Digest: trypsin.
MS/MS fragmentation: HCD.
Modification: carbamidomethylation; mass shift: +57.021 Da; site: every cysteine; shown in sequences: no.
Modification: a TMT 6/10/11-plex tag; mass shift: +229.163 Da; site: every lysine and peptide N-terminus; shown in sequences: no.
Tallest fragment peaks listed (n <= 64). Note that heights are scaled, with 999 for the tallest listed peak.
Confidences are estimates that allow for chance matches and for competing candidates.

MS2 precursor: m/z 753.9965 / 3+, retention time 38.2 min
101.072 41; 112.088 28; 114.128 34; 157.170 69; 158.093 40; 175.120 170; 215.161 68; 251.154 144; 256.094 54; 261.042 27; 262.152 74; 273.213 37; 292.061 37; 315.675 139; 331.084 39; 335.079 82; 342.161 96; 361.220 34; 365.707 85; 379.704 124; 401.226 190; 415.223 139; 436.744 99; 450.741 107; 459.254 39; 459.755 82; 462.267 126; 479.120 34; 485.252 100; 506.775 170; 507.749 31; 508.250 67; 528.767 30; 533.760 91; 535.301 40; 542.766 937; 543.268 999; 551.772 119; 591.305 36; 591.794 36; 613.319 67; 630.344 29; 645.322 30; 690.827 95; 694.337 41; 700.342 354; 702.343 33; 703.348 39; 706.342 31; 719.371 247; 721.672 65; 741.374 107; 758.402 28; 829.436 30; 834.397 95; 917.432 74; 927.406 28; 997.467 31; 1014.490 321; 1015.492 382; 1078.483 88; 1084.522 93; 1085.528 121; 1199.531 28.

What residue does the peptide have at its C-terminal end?
R (arginine).

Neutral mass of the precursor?
The expression (m/z − 1.00728) × 3 evaluates to 2258.968 Da.

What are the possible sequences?
RDEQAAS(ph)DPM(ox)DQETVSR
Reliability: confident, 99%

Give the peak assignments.
101.072 immonium Q
112.088 immonium R-NH3
158.093 y1-NH3
175.120 y1
251.154 b2++
262.152 y2
315.675 b3++
361.220 y3
379.704 b4++
415.223 b5++
450.741 b6++
462.267 y4
485.252 b7-H3PO4++
542.766 b8-H3PO4++
543.268 b8-H3PO4++ iso1
591.305 y5
613.319 b3-NH3
630.344 b3
702.343 y6-NH3
719.371 y6
741.374 b4-NH3
758.402 b4
829.436 b5
834.397 y7
917.432 y8-CH4SO
1014.490 y9-CH4SO
1015.492 y9-CH4SO iso1
1078.483 y9
1084.522 b8-H3PO4
1085.528 b8-H3PO4 iso1

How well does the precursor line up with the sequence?
Calculation gives m/z 753.9965, hence an error of 0.0 ppm.

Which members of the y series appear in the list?
y1, y2, y3, y4, y5, y6, y7 and y9.

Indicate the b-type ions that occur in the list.
b2, b3, b4, b5 and b6.

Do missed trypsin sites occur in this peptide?
Yes, 1: after R1.